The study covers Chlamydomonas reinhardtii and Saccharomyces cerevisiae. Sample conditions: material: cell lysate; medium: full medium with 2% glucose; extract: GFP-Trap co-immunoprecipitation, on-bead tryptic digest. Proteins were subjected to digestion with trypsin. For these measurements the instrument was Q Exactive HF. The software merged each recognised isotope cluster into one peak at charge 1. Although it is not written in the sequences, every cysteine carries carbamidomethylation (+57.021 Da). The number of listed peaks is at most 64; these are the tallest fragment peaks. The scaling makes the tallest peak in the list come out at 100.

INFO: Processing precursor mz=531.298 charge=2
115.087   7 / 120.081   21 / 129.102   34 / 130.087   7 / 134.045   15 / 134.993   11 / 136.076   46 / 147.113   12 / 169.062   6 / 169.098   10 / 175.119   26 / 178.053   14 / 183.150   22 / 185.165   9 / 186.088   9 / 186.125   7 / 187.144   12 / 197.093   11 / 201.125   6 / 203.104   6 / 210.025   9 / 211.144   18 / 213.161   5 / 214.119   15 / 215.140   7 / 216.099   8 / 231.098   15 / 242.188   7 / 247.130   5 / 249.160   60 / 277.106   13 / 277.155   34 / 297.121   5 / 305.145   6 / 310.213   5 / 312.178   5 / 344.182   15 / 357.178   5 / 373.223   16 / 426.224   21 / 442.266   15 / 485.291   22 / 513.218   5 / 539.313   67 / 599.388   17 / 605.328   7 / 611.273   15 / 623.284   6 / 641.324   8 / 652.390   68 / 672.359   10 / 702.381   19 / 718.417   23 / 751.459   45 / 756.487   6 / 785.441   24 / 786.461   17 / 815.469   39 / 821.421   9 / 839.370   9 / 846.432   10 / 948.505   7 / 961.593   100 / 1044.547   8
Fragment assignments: a(2) 249.160 | imm Y 136.076 | b(7) 815.469 | b(2) 277.155 | y(7) 785.441 | b(6) 718.417 | y(1) 134.045 | y(3) 344.182 | int. LKAE 442.266 | y(6) 672.359 | y(8) 948.505 | y(2) 247.130
Best match: IYLKAEPID
Assignment confidence: confident, 99%
Molecular formula: C50H80N10O15 | Theoretical neutral mass: 1060.5805 Da | Share of listed intensity explained: 26% | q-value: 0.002 | From protein: Elongation factor 2 (EFT1, P32324) | Protein positions: 586-594 | Organism: Saccharomyces cerevisiae